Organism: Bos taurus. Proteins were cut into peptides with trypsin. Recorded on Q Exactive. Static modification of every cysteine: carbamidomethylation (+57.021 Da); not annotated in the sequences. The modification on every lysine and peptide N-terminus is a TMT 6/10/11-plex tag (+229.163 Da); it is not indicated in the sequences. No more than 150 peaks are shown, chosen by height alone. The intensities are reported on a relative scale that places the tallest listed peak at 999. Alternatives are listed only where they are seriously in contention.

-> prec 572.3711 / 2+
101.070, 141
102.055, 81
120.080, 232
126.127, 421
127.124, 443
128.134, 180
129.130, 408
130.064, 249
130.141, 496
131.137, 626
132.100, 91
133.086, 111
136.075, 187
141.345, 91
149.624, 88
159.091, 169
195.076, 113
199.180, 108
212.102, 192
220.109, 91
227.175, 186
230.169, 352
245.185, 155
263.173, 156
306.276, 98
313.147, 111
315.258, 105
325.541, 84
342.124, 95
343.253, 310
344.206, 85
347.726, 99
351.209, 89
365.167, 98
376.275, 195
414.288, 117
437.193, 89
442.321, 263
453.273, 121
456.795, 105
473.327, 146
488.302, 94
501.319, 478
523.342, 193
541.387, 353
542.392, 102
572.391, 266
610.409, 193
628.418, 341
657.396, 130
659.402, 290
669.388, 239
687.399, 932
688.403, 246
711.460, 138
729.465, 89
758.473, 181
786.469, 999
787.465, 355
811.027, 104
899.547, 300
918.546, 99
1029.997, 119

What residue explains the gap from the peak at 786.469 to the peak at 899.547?
The gap equals 113.078 and corresponds to leucine or isoleucine (L/I), which has a residue mass of 113.084.

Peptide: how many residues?
It has 8 residues.

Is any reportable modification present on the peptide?
No.

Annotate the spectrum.
ion	m/z
y1 +L	132.100
y2 +L	245.185
b1 +L	343.253
b2 +A	414.288
b3 +S	501.319
b4 +W	687.399
b5 +V	786.469
b6 +L	899.547
y2-H2O	227.175
b4-H2O	669.388
a1	315.258
a3	473.327
a4	659.402
a5	758.473
imm W	159.091
whole tag	230.169
tag reporter	126.127
tag reporter	127.124
tag reporter	128.134
tag reporter	129.130
tag reporter	130.141
tag reporter	131.137
b4 13C	688.403

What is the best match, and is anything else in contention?
1. LASWVLLL [almost certain]

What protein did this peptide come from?
Alpha-1-antiproteinase (SERPINA1, P34955), residues 257 to 264.